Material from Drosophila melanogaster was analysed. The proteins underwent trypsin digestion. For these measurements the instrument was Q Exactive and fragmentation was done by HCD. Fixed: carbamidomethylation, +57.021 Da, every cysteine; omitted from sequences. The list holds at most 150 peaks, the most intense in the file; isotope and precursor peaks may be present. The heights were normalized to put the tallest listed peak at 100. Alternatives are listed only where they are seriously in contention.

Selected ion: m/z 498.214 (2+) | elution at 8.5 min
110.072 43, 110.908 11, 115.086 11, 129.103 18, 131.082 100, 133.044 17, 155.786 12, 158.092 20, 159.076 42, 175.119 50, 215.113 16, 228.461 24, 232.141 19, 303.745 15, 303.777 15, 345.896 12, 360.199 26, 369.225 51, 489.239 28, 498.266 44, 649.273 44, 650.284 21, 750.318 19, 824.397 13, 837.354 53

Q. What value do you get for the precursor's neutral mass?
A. It is 994.413 Da, since (m/z − 1.00728) × 2 gives that value.

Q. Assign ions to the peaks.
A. [(175.119, "y1+"), (232.141, "y2+"), (360.199, "y3+"), (489.239, "y4+"), (649.273, "y5+"), (750.318, "y6+"), (837.354, "y7+"), (159.076, "b2+"), (158.092, "y1-NH3+"), (215.113, "y2-NH3+"), (131.082, "a2+"), (133.044, "immonium C(cam)")]

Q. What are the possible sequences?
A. SASTCEQGR (99%)